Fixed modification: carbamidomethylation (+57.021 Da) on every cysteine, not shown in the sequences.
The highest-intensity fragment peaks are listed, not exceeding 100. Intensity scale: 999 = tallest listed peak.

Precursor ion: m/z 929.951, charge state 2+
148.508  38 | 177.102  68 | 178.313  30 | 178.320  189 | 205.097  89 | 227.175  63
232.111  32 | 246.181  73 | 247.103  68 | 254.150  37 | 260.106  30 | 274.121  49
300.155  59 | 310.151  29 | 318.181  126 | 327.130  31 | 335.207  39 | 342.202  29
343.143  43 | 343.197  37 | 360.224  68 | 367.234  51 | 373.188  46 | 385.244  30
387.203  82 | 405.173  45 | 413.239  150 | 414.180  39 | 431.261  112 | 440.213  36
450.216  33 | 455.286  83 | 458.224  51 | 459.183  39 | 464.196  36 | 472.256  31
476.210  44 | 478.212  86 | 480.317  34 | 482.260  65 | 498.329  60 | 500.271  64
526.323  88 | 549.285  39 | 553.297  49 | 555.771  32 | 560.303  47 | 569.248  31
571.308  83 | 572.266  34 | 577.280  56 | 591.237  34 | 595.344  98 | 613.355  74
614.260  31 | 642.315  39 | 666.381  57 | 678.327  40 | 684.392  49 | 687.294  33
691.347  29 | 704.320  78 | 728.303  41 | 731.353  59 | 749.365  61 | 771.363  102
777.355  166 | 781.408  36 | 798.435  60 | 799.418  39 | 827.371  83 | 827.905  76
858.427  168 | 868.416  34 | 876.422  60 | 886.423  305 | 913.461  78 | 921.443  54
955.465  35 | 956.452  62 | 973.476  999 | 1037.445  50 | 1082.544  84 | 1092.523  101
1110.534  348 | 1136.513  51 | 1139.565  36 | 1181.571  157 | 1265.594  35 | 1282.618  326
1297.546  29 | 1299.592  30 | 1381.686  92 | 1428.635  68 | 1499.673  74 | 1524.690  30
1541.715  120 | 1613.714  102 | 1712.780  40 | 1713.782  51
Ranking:
1) GFICVTAHPVGCEANVK, 99%
Modified residues: only the fixed ones
Chemical formula: C80H127N23O24S2
Theoretical neutral mass: 1857.8866 Da
Backbone bonds with an ion: 15 of 16
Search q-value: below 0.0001
Neutral mass: 1857.887 Da
Labelled peaks:
177.102: a2
205.097: b2
232.111: internal CV-CO
246.181: y2
254.150: internal PVG
260.106: internal CV
274.121: internal IC
310.151: internal TAH
318.181: b3
343.197: y3-NH3
360.224: y3
373.188: internal ICV
414.180: internal PVGC
431.261: y4
450.216: a4
478.212: b4
549.285: a5
555.771: y10++
560.303: y5
577.280: b5
614.260: internal PVGCEA
678.327: b6
691.347: y13++
731.353: b7-H2O
749.365: b7
771.363: y14++
777.355: y7
827.905: y15++
858.427: a8
868.416: b8-H2O
876.422: y8
886.423: b8
921.443: precursor-NH3++
955.465: y9-H2O
956.452: y9-NH3
973.476: y9
1082.544: b10
1092.523: y10-H2O
1110.534: y10
1139.565: b11
1181.571: y11
1265.594: y12-NH3
1282.618: y12
1299.592: b12
1381.686: y13
1428.635: b13
1499.673: b14
1524.690: y14-NH3
1541.715: y14
1613.714: b15
1712.780: b16
1713.782: b16 13C

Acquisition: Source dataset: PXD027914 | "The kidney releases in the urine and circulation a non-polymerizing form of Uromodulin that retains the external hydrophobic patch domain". The sample: organism: Homo sapiens; method: Orbitrap Fusion Lumos, trypsin digest, EThcD. The protein sample was treated with trypsin for digestion. Fragmentation technique: HCD.